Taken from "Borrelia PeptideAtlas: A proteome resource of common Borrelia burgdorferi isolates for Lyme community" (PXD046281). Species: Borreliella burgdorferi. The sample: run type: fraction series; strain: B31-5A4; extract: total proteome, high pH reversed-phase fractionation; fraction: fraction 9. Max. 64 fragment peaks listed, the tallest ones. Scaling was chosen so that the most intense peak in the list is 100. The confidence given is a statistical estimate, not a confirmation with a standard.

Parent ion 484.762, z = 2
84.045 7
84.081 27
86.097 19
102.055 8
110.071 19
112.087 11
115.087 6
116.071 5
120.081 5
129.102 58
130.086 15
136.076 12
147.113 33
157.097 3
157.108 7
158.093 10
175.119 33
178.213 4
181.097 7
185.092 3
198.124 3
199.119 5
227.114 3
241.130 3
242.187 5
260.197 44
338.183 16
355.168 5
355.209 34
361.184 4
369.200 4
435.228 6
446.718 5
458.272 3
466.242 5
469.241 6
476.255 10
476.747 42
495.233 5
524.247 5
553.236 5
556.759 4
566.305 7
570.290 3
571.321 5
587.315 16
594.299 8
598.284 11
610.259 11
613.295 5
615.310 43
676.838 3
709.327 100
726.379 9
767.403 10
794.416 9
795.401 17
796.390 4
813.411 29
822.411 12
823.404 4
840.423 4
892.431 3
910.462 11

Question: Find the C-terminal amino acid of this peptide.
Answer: Lysine (K)

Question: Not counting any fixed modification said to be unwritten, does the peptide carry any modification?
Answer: Yes - deamidation on N3 and phosphorylation on S5.

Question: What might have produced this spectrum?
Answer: {"KIN(+0.98)KS(+79.97)GLK": 0.95}

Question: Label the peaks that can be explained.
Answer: y1 at 147.113, y2 at 260.197, y7 at 840.423, b2 at 242.187, b6 at 709.327, b6^2+ at 355.168, b7 at 822.411, y1-H2O at 129.102, y1-NH3 at 130.086, y5-H2O at 594.299, y7-NH3 at 823.404, a7 at 794.416, immonium K-NH3 at 84.081, immonium L/I at 86.097

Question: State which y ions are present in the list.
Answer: y1, y2 and y7.

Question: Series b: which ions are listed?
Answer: b2, b6 and b7.

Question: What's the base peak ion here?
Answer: The signal at m/z 709.327 corresponds to b6, namely the first 6 residues (KINKSG), charge 1+.

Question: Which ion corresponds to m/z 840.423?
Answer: m/z 840.423 represents y7, namely the last 7 residues (INKSGLK), charge 1+.